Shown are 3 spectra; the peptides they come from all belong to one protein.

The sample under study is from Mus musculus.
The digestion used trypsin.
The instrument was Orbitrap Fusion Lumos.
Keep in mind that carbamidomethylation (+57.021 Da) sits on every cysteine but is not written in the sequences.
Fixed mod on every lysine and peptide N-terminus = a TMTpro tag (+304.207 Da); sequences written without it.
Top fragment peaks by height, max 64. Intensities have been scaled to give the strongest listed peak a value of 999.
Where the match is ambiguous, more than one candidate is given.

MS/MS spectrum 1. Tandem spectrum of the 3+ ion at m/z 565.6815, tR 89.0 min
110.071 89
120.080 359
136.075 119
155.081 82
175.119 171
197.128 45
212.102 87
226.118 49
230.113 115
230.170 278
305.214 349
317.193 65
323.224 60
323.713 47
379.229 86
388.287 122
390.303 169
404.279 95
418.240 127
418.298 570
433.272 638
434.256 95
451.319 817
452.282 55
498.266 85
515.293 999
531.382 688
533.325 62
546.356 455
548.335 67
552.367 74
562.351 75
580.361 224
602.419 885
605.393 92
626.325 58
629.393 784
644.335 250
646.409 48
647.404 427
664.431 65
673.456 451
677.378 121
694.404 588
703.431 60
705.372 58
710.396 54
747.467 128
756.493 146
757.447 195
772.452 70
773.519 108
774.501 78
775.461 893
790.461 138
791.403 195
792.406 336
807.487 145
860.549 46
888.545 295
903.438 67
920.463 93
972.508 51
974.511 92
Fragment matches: 212.102 [TQ-H2O internal], 230.113 [TQ internal], 305.214 [cleaved tag], 433.272 [b1+], 451.319 [y1+], 546.356 [b2+], 562.351 [y2-H2O+], 580.361 [y2+], 629.393 [b3-H2O+], 647.404 [b3+], 677.378 [y3-NH3+], 694.404 [y3+], 747.467 [a4+], 757.447 [b4-H2O+], 775.461 [b4+], 790.461 [y4-NH3+], 807.487 [y4+], 860.549 [a5+], 888.545 [b5+]
Best match: QLTQLINEK
Probability: 99%
Competing matches: -
Likely interfering peptide: ILAATQFEPTAAR (3+, m/z 564.99): 175.119 [y1+], 317.193 [y3+], 418.240 [y4+], 515.293 [y5+], 531.382 [b2+], 602.419 [b3+], 644.335 [y6+], 673.456 [b4+], 774.501 [b5+], 791.403 [y7+]

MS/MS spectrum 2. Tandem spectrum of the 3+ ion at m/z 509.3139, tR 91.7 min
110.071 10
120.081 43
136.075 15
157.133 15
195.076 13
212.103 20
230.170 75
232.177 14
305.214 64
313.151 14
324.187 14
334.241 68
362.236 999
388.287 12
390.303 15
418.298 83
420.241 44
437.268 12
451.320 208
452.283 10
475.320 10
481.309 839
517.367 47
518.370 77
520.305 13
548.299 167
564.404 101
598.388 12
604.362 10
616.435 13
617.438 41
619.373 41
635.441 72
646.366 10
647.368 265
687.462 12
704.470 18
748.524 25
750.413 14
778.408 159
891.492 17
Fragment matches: 305.214 [cleaved tag], 420.241 [b1+], 451.320 [y1+], 481.309 [y6-NH3++], 520.305 [a2+], 548.299 [b2+], 564.404 [y2+], 619.373 [a3+], 635.441 [y3+], 647.368 [b3+], 748.524 [y4+], 750.413 [a4+], 778.408 [b4+], 891.492 [b5+]
Best match: DQVMLALK
Probability: 99%
Competing matches: -

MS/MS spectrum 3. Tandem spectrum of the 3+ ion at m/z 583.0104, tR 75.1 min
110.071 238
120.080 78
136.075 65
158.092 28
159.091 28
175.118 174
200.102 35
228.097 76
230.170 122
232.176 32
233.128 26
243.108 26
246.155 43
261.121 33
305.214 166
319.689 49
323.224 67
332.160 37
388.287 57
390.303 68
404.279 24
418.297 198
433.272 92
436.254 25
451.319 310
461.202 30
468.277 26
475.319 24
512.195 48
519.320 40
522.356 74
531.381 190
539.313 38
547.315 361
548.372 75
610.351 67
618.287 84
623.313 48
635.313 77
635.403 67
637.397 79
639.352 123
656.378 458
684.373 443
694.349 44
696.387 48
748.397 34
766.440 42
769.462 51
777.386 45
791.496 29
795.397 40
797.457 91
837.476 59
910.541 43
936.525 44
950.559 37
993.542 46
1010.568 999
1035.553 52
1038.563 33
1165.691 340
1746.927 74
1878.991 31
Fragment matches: 110.071 [immonium H], 159.091 [immonium W], 305.214 [cleaved tag], 433.272 [b1+], 451.319 [y1+], 519.320 [a2+], 547.315 [b2+], 637.397 [y2+], 656.378 [a3+], 684.373 [b3+], 766.440 [y3+], 769.462 [a4+], 797.457 [b4+], 837.476 [y4+], 910.541 [b5+], 950.559 [y5+]
Best match: QNHLLAEWK
Probability: 99%
Competing matches: -

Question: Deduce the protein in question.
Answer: Thyroid hormone receptor interactor 11 (Trip11, B2RY51).